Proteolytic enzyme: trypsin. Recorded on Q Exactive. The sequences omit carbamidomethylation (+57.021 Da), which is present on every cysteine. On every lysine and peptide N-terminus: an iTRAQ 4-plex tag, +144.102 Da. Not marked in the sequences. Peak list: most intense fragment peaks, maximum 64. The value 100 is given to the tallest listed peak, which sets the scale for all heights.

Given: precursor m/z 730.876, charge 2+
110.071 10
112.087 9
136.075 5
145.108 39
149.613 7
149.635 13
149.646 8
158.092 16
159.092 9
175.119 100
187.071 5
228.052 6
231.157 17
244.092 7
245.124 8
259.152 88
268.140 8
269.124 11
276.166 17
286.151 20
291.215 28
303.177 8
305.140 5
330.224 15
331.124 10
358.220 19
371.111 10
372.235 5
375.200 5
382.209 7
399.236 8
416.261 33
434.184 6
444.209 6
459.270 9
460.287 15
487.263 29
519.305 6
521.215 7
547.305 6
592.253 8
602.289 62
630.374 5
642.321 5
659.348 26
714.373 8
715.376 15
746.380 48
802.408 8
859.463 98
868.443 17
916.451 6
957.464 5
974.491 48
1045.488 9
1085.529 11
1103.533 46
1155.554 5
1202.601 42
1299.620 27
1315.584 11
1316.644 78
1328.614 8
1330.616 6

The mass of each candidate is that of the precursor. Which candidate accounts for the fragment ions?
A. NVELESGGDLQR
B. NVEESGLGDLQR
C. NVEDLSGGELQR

Select C (NVEDLSGGELQR). b and y ions matched in the spectrum: 10 for A, 10 for B and 17 for C.

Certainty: 99%
Fragment annotation: y1 (175.119); y2 (303.177); y3 (416.261); y6 (659.348); y7 (746.380); y8 (859.463); y9 (974.491); y10 (1103.533); y11 (1202.601); b1 (259.152); b2 (358.220); b3 (487.263); b4 (602.289); b5 (715.376); b6 (802.408); b8 (916.451); b9 (1045.488); y1-NH3 (158.092); y2-NH3 (286.151); y3-NH3 (399.236); y6-NH3 (642.321); y9-NH3 (957.464); y10-H2O (1085.529); a1 (231.157); a2 (330.224); a3 (459.270); int GE (187.071); int GGE (244.092); int SGGE (331.124); Imm-R-NH3 (112.087); intact tag (145.108)